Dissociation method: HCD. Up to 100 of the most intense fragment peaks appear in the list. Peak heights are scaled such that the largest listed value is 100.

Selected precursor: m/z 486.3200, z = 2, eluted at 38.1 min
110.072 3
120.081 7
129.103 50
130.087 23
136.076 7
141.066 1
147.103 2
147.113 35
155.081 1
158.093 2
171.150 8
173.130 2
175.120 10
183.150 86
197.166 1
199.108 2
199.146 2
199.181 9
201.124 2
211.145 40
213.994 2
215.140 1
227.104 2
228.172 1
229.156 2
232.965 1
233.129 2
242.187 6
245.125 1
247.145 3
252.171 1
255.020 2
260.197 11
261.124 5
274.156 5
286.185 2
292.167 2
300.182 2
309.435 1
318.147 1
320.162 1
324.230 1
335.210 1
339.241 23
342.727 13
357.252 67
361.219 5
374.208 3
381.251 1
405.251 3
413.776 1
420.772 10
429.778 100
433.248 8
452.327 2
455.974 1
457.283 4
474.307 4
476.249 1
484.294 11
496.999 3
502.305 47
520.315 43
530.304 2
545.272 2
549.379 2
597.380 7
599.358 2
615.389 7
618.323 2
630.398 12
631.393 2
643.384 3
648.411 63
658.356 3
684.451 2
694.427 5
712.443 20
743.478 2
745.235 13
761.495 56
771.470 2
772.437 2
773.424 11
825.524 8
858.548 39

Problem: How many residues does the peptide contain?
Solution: The peptide is 8 residues long.

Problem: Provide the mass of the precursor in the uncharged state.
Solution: 970.625 Da, i.e. (m/z − 1.00728) × 2.

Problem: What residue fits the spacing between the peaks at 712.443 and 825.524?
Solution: Gap of 113.081 observed, consistent with residue mass 113.084 for leucine or isoleucine (L/I).

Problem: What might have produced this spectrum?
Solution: IPIKYPLK (confidence 99%)

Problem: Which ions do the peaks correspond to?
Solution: 129.103 -> y(1)-H2O, 130.087 -> y(1)-NH3, 136.076 -> immonium Y, 147.113 -> y(1), 183.150 -> a(2), 211.145 -> b(2), 233.129 -> int. YP-CO, 242.187 -> y(2)-H2O, 260.197 -> y(2), 261.124 -> int. YP, 292.167 -> int. KY, 324.230 -> b(3), 339.241 -> y(3)-H2O, 357.252 -> y(3), 374.208 -> int. YPL, 381.251 -> y(6)^2, 405.251 -> int. IKY, 429.778 -> y(7)^2, 452.327 -> b(4), 502.305 -> y(4)-H2O, 520.315 -> y(4), 597.380 -> b(5)-H2O, 599.358 -> int. PIKYP, 615.389 -> b(5), 648.411 -> y(5), 684.451 -> a(6), 694.427 -> b(6)-H2O, 712.443 -> b(6), 761.495 -> y(6), 825.524 -> b(7), 858.548 -> y(7)

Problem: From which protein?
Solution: Isoleucine--tRNA ligase, cytoplasmic (IARS1, P41252), residues 841 to 848.

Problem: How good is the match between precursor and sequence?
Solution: Since the calculated m/z is 486.3180, the error works out to +4.0 ppm.

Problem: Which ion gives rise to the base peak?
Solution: The peak at m/z 429.778 comes from y(7)^2, that is, the last 7 residues (PIKYPLK), charge 2+.